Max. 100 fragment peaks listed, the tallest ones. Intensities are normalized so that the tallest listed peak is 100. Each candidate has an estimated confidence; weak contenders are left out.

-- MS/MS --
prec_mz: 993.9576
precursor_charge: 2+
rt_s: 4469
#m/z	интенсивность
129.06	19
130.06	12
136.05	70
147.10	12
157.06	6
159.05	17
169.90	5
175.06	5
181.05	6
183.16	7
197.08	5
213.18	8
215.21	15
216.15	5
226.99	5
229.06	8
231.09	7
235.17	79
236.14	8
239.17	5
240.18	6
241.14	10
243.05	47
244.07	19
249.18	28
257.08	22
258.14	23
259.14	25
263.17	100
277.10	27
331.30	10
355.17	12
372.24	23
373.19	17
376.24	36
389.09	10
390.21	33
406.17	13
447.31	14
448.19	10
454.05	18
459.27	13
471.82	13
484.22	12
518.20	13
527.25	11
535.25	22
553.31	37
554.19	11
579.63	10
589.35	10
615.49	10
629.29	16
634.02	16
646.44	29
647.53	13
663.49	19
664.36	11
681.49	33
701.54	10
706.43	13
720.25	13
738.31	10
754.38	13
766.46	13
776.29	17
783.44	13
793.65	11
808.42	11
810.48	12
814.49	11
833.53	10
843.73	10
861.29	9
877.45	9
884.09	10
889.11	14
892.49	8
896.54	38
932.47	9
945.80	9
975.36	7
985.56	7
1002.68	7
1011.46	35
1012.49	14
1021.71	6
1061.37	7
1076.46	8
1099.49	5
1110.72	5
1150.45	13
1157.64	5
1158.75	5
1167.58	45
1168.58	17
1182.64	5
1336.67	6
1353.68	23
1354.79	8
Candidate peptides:
1. VYLEEWGVDSQQYDQK - 99%
Modified residues: none | Elemental formula: C89H127N21O31 | Bond coverage: 11 of 15 | Source protein: mannan endo-1,4-beta-mannosidase (FOXG_14629, A0A0J9VYV8) | Species: Fusarium oxysporum | Residues whose order the peaks leave open: V1-Y2, S10-Q11, D14-Q15
Assignments: {"Y immonium": 136.05, "y1": 147.10, "W immonium": 159.05, "a2": 235.17, "y2-NH3": 258.14, "b2": 263.17, "y3-H2O": 372.24, "b3": 376.24, "y3": 390.21, "y4-H2O": 535.25, "y4": 553.31, "y4 iso1": 554.19, "y5": 681.49, "b7": 877.45, "y7": 896.54, "y8": 1011.46, "y8 iso1": 1012.49, "y10": 1167.58, "y10 iso1": 1168.58, "y11-NH3": 1336.67, "y11": 1353.68, "y11 iso1": 1354.79}

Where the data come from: This sample is of Fusarium oxysporum f. sp. lycopersici 4287 origin. Sample details: strain: 4287; extract: secreted proteins, 3 kDa cutoff concentrate, in-gel trypsin digest. Protease: trypsin. Spectra from LTQ Orbitrap Elite. Expect fragment mass errors of up to 0.5 m/z.